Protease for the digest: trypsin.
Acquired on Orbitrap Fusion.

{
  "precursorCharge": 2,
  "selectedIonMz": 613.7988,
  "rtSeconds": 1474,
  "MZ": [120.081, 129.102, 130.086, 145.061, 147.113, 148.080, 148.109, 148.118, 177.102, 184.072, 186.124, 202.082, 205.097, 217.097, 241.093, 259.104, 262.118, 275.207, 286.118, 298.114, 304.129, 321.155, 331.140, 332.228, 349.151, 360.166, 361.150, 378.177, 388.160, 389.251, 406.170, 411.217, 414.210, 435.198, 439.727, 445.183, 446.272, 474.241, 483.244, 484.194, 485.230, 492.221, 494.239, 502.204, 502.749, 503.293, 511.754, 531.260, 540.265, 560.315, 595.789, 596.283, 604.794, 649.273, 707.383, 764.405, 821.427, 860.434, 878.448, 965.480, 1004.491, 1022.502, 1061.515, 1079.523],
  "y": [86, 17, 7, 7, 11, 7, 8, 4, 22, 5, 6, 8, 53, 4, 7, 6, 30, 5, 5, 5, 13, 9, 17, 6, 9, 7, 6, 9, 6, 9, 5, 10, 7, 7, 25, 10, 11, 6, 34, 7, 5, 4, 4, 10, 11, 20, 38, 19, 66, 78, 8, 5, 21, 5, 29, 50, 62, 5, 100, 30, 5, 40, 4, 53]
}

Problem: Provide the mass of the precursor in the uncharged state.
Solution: Computed: 1225.583 Da. Method: (m/z − 1.00728) × 2.

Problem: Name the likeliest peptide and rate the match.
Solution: FGGSGGGFGGGGGKK
How sure: 99%

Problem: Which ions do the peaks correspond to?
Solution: 878.448 [y11] | 120.081 [imm. F] | 560.315 [y7] | 540.265 [y14 2+] | 821.427 [y10] | 205.097 [b2] | 1079.523 [y14] | 764.405 [y9] | 1022.502 [y13] | 511.754 [y13 2+] | 483.244 [y12 2+] | 965.480 [y12] | 262.118 [b3] | 707.383 [y8] | 439.727 [y11 2+] | 177.102 [a2] | 604.794 [precursor-H2O 2+] | 503.293 [y6] | 531.260 [y14-H2O 2+] | 331.140 [b4-H2O] | 129.102 [y1-H2O] | 446.272 [y5] | 147.113 [y1] | 502.749 [y13-H2O 2+] | 411.217 [y10 2+] | 445.183 [b6-H2O] | 502.204 [b7-H2O] | 321.155 [a4] | 389.251 [y4] | 378.177 [a5] | 349.151 [b4] | 202.082 [int. GGS] | 145.061 [int. GS] | 130.086 [y1-NH3] | 388.160 [b5-H2O] | 474.241 [y12-H2O 2+] | 259.104 [int. GGSG] | 332.228 [y3] | 186.124 [int. GK] | 184.072 [int. GGS-H2O] | 649.273 [b8-H2O] | 406.170 [b5] | 1004.491 [y13-H2O] | 275.207 [y2] | 1061.515 [y14-H2O]

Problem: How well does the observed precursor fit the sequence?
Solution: The error is -0.8 ppm, given a calculated m/z of 613.7993.